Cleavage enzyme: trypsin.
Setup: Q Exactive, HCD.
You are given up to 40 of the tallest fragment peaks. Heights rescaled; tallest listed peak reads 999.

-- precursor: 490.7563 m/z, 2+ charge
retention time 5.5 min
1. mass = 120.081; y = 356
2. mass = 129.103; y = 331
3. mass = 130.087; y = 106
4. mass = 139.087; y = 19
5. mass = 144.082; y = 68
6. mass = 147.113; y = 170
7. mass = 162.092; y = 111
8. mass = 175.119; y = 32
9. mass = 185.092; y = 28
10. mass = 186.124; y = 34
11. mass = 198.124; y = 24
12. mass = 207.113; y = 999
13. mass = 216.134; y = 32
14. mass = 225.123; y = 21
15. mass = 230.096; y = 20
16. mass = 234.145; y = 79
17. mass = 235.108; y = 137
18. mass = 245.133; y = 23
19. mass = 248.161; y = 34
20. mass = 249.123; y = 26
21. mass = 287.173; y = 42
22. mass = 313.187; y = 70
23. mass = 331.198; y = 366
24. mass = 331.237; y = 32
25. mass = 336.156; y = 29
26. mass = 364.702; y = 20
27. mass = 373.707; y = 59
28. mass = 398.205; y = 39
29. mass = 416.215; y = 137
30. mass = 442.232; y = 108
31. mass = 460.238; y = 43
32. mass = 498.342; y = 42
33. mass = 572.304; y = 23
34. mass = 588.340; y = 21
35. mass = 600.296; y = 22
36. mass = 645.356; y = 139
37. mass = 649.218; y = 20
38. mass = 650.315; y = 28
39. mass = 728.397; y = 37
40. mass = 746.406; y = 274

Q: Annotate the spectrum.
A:
y1 +K	147.11
y2 +S	234.15
y3 +P	331.20
y4 +E	460.24
y5 +K	588.34
y6 +G	645.36
y7 +T	746.41
y7(2+)	373.71
b2 +SF	235.11
b3 +T	336.16
b6 +GKE	650.32
y1-H2O	129.10
y1-NH3	130.09
y2-H2O	216.13
y3-H2O	313.19
y4-H2O	442.23
y7-H2O	728.40
y7-H2O(2+)	364.70
a2	207.11
int. PS	185.09
int. GK	186.12
int. FT	249.12
int. TGK	287.17
int. TGKE	416.22
imm F	120.08

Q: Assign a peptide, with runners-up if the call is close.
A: SFTGKEPSK (confidence 0.99)

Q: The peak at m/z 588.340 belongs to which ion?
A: The peak at m/z 588.340 is the ion y5, which here means the last 5 residues (KEPSK), charge 1+.